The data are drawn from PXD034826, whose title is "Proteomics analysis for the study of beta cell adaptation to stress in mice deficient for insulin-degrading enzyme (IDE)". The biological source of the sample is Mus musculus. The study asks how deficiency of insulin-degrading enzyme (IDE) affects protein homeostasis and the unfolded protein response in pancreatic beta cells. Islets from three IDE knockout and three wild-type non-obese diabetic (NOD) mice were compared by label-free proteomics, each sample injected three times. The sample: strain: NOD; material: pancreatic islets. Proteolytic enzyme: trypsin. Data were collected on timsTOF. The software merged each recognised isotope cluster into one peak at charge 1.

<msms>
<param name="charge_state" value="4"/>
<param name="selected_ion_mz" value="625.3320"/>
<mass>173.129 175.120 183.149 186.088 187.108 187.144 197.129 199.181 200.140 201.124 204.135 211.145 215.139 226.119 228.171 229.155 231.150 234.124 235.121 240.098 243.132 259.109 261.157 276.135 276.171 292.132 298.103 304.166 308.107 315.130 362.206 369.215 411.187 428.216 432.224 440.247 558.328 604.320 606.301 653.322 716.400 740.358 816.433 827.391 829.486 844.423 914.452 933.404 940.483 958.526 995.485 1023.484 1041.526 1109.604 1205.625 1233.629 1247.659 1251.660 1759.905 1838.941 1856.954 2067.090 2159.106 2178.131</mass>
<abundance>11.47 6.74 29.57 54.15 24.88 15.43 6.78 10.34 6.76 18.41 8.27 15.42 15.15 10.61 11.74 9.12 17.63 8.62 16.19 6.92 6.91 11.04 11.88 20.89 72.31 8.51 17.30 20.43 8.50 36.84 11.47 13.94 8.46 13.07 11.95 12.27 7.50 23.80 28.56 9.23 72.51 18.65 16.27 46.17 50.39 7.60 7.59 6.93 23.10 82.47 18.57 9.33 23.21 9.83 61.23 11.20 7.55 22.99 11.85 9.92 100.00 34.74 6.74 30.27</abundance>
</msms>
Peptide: [Carbamidomethyl]-VFQPLPHENKPLTLSSYQTNK (prob. 0.65)
Peak annotations:
y16: 1856.954
a2: 276.171
y7: 827.391
y18: 2067.090
y19-NH3: 2178.131
internal PHENK: 606.301
y9: 1041.526
y8: 940.483
y11: 1251.660
b2: 304.166
y6: 740.358
b3: 432.224
y2: 261.157
y15: 1759.905
y3: 362.206
y16-H2O: 1838.941
y5: 653.322
b10: 1247.659